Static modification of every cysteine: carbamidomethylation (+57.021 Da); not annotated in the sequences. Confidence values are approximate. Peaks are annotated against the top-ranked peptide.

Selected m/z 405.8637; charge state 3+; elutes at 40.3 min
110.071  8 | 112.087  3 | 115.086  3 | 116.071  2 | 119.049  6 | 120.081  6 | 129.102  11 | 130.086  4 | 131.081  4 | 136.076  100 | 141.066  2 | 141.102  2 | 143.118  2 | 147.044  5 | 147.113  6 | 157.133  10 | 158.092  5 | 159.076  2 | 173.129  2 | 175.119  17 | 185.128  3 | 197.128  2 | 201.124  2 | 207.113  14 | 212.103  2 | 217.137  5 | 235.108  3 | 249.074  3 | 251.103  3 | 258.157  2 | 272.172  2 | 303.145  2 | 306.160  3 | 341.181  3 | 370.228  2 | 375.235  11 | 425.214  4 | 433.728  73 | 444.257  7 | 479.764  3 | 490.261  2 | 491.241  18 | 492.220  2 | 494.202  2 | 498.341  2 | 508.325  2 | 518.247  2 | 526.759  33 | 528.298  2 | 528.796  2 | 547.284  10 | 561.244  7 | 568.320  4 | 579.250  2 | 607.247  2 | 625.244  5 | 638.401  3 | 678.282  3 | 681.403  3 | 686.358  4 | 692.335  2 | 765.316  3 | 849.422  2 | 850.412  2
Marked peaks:
175.119	y1
375.235	y3
490.261	y4
547.284	y5
433.728	y7 2+
491.241	y8 2+
526.759	y9 2+
235.108	b2
158.092	y1-NH3
686.358	y6-NH3
849.422	y7-NH3
425.214	y7-NH3 2+
518.247	y9-NH3 2+
207.113	a2
173.129	int(SL-CO)
201.124	int(SL)
492.220	int(DYRG)
112.087	immonium R-NH3
136.076	immonium Y
Potential peptides: {"YADYRGDSLR": "high, 99%"}
Monoisotopic mass: 1214.5680 Da
Explained intensity: 65%
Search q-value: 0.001
Neutral mass: 1214.569 Da
Stretches of unproven order: Y4-R5, S8-L9

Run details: The digesting enzyme was trypsin. Instrument: Orbitrap Exploris 480, HCD.